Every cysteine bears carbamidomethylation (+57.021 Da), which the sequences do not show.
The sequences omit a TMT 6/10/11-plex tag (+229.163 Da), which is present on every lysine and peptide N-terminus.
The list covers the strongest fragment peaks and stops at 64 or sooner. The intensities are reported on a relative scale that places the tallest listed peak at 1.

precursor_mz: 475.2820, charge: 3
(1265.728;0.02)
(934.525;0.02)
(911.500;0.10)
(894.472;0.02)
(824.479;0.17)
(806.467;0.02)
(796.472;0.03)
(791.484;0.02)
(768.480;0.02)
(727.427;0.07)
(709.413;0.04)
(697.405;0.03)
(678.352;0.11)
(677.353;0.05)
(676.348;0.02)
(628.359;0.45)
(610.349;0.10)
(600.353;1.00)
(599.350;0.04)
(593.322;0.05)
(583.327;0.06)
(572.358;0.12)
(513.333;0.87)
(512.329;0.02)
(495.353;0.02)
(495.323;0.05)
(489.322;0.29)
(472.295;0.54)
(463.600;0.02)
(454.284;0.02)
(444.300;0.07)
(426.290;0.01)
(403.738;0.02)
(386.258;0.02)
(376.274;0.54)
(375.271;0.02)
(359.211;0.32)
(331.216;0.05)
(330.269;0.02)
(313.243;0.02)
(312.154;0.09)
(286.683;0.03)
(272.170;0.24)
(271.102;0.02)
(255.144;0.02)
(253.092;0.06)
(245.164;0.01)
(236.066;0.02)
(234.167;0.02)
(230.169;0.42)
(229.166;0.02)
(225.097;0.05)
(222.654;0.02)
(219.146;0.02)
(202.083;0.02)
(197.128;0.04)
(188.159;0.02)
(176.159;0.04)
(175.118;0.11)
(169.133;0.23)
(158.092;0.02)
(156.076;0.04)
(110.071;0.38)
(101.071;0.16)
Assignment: ELQPVDHK
Probability: 99%
Chemical formula: C58[13C]8H108N14[15N]2O18 | Calculated mass: 1422.8237 Da | Matched intensity: 82% | Bonds covered: 7 of 7 | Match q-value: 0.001 | Protein: Probable ATP-dependent RNA helicase DDX46 (NEMVEDRAFT_v1g164776, A7S034) | Taxon: Nematostella vectensis | Order not shown by the fragments: none
Peak assignments: immonium Q at 101.071, immonium H at 110.071, internal-PV-CO at 169.133, internal-PV at 197.128, internal-DH-CO at 225.097, tag ion at 230.169, internal-DH at 253.092, internal-PVD at 312.154, a1 at 331.216, b1 at 359.211, y1 at 376.274, y5-H2O++ at 403.738, a2 at 444.300, b2-H2O at 454.284, b2 at 472.295, y2-H2O at 495.323, y2 at 513.333, a3 at 572.358, b3-NH3 at 583.327, b3 at 600.353, y3-H2O at 610.349, y3 at 628.359, b4 at 697.405, y4-H2O at 709.413, y4 at 727.427, a5 at 768.480, b5 at 796.472, y5-H2O at 806.467, y5 at 824.479, b6-NH3 at 894.472, b6 at 911.500, y6-H2O at 934.525

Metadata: organism=Nematostella vectensis. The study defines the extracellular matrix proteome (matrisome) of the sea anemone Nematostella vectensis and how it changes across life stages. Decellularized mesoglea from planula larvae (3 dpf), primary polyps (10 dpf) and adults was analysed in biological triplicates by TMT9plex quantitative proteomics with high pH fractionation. Mesoglea decellularized with N-lauryl-sarcosinate and water washes; proteins solubilized in 1 M DTT at 90 °C, TCA precipitated, SP3 trypsin digestion, TMT10plex labelling pooled as TMT9plex, offline high pH RP fractionation, LC-MS/MS on Q Exactive. Sample conditions: material: decellularized mesoglea (extracellular matrix). The protease used was trypsin. What were the spectra measured on? Q Exactive.